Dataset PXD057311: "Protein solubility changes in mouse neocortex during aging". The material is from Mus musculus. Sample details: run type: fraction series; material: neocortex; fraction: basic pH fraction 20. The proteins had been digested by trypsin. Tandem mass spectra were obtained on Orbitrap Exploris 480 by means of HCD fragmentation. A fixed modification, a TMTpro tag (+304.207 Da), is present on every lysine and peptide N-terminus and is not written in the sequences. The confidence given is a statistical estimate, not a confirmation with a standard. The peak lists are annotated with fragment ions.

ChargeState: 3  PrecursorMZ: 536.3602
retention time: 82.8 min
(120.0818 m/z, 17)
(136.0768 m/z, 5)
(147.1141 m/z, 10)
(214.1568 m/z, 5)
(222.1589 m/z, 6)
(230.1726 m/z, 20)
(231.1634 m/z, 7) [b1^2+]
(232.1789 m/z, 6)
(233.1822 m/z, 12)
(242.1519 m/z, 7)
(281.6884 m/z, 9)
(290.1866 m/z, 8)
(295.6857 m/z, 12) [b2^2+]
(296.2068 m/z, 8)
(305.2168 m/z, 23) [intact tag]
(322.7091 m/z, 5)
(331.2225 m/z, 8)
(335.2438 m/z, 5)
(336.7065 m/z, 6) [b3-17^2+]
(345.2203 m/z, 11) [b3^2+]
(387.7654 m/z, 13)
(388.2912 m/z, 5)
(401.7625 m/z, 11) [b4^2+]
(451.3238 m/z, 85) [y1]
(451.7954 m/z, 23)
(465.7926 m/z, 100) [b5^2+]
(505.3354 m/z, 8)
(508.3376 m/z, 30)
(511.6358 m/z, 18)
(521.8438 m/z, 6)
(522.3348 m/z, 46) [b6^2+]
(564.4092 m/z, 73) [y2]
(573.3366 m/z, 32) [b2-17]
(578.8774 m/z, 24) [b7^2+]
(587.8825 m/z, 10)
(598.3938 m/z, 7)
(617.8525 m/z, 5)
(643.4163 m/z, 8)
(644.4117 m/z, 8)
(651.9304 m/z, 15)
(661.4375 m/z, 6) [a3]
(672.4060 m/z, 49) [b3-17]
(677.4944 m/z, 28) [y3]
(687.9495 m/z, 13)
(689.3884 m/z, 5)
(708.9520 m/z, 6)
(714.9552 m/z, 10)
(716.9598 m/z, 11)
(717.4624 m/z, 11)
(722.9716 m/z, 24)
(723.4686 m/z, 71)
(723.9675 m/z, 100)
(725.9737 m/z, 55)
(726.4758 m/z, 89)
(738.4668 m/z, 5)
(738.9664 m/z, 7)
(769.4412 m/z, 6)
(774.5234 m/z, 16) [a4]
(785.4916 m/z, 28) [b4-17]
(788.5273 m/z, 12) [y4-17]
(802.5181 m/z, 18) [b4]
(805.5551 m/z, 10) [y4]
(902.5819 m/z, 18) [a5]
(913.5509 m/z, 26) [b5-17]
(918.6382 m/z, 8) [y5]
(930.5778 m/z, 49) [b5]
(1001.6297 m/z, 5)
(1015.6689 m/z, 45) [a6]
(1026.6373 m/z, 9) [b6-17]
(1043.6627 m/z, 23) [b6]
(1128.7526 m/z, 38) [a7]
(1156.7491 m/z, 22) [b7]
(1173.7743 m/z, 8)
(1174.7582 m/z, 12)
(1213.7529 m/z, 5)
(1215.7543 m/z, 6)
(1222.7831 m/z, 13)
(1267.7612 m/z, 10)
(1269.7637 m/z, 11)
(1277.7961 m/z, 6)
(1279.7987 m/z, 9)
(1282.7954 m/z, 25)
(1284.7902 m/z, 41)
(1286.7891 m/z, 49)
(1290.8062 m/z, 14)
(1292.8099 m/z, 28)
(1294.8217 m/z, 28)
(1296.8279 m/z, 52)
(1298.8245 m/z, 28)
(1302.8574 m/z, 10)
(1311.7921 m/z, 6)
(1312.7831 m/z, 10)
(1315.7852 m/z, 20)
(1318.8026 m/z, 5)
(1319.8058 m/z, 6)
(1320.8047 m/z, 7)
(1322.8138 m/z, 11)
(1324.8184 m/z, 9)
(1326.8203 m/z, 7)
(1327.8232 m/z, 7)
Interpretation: REVIQILK - almost certain
Mods: only the fixed ones | Elemental formula: C61[13C]14H133N15[15N]4O18 | Calculated monoisotopic mass: 1606.0427 Da | Explained intensity: 42% | Bond coverage: 7 of 7 | Observed mass: 1606.059 Da